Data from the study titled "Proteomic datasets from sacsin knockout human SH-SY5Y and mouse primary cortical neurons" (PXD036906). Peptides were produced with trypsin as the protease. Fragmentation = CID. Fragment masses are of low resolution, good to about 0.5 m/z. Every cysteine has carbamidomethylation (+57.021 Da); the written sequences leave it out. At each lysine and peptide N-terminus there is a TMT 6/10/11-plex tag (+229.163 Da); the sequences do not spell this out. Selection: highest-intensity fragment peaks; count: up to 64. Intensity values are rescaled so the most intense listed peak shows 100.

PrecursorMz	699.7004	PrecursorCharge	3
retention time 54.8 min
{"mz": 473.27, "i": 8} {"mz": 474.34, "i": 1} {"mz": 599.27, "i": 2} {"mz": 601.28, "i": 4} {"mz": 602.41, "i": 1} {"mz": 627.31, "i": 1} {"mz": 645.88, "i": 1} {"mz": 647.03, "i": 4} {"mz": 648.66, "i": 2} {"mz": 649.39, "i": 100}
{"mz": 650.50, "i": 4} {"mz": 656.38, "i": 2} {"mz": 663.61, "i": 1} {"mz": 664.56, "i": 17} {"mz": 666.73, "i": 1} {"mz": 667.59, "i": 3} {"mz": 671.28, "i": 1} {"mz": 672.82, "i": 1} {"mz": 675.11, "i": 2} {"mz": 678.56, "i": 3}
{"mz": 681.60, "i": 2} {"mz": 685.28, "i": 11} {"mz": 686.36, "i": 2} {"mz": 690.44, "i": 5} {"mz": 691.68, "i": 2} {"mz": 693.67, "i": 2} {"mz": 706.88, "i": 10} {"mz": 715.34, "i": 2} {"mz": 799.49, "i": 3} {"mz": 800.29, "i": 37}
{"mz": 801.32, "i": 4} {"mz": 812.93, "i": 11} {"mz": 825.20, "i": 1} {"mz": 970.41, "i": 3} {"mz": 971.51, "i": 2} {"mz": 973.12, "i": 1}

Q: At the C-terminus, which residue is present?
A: Lysine (K).

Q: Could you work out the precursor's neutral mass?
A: (m/z − 1.00728) × 3 = 2096.079 Da.

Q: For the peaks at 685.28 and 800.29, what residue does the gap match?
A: The distance between the peaks is 115.01, which fits the residue mass of aspartate (D), 115.03.

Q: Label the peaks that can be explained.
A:
- 649.39: y9^2+
- 706.88: y10^2+ +D
- 685.28: b5
- 800.29: b6 +D
- 812.93: y12^2+ or b13^2+
- 686.36: b5 13C
- 801.32: b6 13C

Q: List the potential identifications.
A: GGEPDDPAREELEPK
Certainty: 0.99

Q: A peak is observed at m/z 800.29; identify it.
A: That peak, m/z 800.29, is b6: the first 6 residues (GGEPDD), charge 1+.

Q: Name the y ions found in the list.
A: y9 and y10.

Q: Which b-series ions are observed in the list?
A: b5 and b6.

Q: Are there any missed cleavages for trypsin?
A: Number missed: 1, directly after R9.